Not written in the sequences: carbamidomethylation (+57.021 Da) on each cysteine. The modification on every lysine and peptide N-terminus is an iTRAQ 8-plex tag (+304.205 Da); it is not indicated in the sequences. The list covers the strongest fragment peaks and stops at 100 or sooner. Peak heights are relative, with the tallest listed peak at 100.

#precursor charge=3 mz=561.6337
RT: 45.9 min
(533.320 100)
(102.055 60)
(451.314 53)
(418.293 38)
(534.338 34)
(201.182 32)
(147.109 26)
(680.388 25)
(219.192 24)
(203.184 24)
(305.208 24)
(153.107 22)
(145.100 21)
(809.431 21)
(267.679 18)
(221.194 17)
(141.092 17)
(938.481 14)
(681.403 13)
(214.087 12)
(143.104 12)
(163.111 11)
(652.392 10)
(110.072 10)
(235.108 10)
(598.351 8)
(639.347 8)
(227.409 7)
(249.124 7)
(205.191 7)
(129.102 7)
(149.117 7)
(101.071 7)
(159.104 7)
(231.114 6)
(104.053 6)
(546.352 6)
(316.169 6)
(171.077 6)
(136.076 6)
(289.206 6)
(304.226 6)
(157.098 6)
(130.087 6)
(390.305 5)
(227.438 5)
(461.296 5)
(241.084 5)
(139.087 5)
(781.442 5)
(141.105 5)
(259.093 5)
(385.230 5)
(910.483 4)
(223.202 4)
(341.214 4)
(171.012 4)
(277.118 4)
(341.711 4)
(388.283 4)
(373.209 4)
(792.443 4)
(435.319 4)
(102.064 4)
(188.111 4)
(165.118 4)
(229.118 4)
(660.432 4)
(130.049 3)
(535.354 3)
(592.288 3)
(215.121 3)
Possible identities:
* LDFEEFM(+15.99)K (confidence 99%)
Modified residues: oxidation on M7
Formula: C63[13C]14H119N15[15N]2O22S
Precursor error: -3.2 ppm
Backbone bonds with an ion: 7 of 7
What each peak is:
102.055 → imm(E)
104.053 → imm(M)
305.208 → tag ion
341.214 → y3-CH4SO^2
373.209 → y3^2
390.305 → a1
418.293 → b1
451.314 → y1
533.320 → b2
598.351 → y2
652.392 → a3
680.388 → b3
809.431 → b4
910.483 → a5
938.481 → b5

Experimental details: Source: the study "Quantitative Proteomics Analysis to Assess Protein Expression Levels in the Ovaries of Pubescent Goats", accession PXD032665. Derived from Capra hircus. Recorded for this sample: strain: Anhui white goat; material: ovary; itraq mix: prepubertal and pubertal ovaries. The protease here was trypsin. Instrument: Q Exactive HF.